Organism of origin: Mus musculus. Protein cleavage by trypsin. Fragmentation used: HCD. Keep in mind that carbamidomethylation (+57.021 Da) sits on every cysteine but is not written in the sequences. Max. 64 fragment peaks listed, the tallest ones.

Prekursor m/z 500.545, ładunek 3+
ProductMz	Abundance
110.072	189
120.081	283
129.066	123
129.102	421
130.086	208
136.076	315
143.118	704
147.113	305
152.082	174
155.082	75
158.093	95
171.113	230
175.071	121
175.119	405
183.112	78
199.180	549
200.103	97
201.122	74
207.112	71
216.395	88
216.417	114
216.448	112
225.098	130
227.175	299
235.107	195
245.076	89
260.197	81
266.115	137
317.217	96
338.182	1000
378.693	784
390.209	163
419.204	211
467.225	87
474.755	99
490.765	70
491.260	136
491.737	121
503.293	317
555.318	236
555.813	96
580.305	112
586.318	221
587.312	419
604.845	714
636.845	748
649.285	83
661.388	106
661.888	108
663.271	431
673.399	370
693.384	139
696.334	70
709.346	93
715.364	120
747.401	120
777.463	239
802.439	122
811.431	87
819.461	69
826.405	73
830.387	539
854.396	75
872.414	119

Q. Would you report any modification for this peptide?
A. Nope.

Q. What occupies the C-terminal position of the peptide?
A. Residue: arginine (R).

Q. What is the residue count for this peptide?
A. Peptide length = 11 residues.

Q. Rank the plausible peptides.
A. DSCQHYEIEYR (prob. 99%)

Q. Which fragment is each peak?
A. 338.182 = y2, 175.119 = y1, 136.076 = Imm-Y, 110.072 = Imm-H, 175.071 = a2, 872.414 = y6, 580.305 = y4, 158.093 = y1-NH3, 709.346 = y5, 467.225 = y3, 649.285 = y9++, 854.396 = y6-H2O

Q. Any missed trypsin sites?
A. None present.

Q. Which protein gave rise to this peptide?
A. BAR/IMD domain-containing adapter protein 2-like 2 (Baiap2l2, Q80Y61), residues 117 to 127.